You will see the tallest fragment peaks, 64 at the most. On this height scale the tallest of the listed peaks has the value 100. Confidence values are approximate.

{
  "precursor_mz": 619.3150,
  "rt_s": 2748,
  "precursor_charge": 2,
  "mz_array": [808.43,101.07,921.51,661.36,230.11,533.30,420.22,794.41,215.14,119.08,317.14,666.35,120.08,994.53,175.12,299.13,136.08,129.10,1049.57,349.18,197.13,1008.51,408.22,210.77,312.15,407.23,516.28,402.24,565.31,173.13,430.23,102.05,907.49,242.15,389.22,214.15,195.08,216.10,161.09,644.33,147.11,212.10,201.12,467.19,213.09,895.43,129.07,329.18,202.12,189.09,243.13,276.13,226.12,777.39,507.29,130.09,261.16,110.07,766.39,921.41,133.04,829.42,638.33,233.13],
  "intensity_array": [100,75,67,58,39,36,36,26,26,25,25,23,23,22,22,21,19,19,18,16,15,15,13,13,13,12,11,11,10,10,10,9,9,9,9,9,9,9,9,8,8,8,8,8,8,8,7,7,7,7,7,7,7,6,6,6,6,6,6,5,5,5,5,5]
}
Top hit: TQIEQMVFNK (highly likely)
PTMs: none | Chemical formula: C54H88N14O17S | Monoisotopic mass: 1236.6173 Da | Error: -1.5 ppm | Backbone bonds with an ion: 8 of 9 | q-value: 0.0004 | Protein match: Dual serine/threonine and tyrosine protein kinase (LOC116307807, A0A6P8J227) | Location: 499-508 | Precursor neutral mass: 1236.615 Da
Ions assigned: 101.07 Q immonium; 230.11 b2; 120.08 F immonium; 129.10 y1-H2O; 1008.51 y8; 408.22 y3; 102.05 E immonium; 147.11 y1; 212.10 b2-H2O; 213.09 b2-NH3; 895.43 y7; 202.12 a2; 507.29 y4; 130.09 y1-NH3; 261.16 y2; 766.39 y6; 638.33 y5

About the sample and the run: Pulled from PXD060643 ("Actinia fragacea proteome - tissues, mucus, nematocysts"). Organism(s): Actinia fragacea. Recorded for this sample: material: nematocysts; extract: SDT buffer protein extract, trypsin digest. Peptides were generated by digestion with trypsin. For these measurements the instrument was Q Exactive HF.